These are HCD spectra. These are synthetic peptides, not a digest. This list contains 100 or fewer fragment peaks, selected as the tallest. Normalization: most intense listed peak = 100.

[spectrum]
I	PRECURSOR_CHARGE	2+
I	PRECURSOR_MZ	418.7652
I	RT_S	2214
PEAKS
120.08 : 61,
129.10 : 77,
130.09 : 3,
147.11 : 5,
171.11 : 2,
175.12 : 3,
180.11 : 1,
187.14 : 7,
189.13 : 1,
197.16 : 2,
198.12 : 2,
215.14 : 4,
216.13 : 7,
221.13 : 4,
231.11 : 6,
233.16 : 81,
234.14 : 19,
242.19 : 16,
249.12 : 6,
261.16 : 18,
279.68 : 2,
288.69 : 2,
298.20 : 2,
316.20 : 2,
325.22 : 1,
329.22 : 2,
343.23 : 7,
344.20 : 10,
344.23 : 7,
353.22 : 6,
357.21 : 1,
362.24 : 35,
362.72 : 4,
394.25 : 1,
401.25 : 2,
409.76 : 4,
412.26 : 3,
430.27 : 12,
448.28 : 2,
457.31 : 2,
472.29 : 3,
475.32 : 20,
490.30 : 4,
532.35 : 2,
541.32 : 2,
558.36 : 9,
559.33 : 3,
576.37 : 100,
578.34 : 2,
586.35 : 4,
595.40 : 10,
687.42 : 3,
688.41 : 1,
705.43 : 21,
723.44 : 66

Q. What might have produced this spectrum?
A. IFTLKSK
Match probability: 0.99
Next best: n/a

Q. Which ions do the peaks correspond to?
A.
immonium F: 120.08
y1-18: 129.10
y1-17: 130.09
y1: 147.11
int. TL-28: 187.14
int. TL: 215.14
y2-18: 216.13
int. FT-28: 221.13
int. FT-18: 231.11
a2: 233.16
y2: 234.14
int. LK: 242.19
int. FT: 249.12
b2: 261.16
y5-18^2: 279.68
y5^2: 288.69
int. TLK-18: 325.22
int. LKS: 329.22
int. TLK: 343.23
b3-18: 344.20
y3-18: 344.23
y6-18^2: 353.22
y3: 362.24
parent-18^2: 409.76
int. TLKS: 430.27
y4-18: 457.31
y4: 475.32
int. FTLK: 490.30
y5-18: 558.36
y5: 576.37
b5-17: 586.35
y6-18: 705.43
y6: 723.44

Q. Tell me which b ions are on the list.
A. b2.

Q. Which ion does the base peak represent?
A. m/z 576.37 is labelled y5, which refers to the last 5 residues (TLKSK), charge 1+.